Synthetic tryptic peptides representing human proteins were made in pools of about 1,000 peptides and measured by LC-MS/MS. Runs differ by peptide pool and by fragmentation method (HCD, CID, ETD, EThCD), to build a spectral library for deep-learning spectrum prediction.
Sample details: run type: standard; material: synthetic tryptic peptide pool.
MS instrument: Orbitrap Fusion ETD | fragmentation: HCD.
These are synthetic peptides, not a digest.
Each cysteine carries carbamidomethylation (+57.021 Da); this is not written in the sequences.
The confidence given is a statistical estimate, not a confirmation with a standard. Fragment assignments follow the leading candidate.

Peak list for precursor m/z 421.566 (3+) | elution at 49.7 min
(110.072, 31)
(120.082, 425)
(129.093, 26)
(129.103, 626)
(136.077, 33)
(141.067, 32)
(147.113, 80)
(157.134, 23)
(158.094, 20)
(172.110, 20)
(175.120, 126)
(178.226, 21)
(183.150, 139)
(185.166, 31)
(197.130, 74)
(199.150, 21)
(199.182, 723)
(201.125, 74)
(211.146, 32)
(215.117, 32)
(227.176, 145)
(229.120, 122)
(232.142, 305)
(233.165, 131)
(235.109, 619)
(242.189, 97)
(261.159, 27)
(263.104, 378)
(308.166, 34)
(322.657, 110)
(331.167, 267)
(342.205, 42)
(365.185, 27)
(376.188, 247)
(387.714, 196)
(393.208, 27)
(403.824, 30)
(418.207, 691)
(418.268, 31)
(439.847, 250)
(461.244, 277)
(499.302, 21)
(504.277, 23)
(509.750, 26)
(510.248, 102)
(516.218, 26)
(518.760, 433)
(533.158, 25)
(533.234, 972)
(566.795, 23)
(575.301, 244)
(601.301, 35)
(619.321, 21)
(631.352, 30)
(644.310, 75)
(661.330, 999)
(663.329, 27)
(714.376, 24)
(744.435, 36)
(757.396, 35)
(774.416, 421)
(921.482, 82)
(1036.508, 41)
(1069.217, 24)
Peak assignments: 120.082 = Imm-F; 158.094 = y1-NH3; 175.120 = y1; 199.182 = a2; 201.125 = internal LD-CO; 215.117 = y2-NH3; 227.176 = b2; 229.120 = internal LD; 232.142 = y2; 233.165 = internal FL-CO; 235.109 = internal DF-CO; 242.189 = internal LK; 261.159 = internal FL; 263.104 = internal DF; 322.657 = y6-NH3^2; 331.167 = y6^2; 342.205 = b3; 376.188 = internal LDF; 387.714 = y7^2; 418.207 = y4; 461.244 = y8^2; 504.277 = internal DFLK; 509.750 = y9-H2O^2; 510.248 = y9-NH3^2; 518.760 = y9^2; 533.234 = y5; 566.795 = y10-NH3^2; 575.301 = y10^2; 644.310 = y6-NH3; 661.330 = y6; 757.396 = y7-NH3; 774.416 = y7; 921.482 = y8; 1036.508 = y9
Likeliest peptide: LLDFLKDGEGR, 0.99
Modifications: none | Molecular formula: C56H91N15O18 | Share of listed intensity explained: 82% | Backbone bonds with an ion: 9 of 10 | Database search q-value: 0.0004 | Termini: one end was not made by the enzyme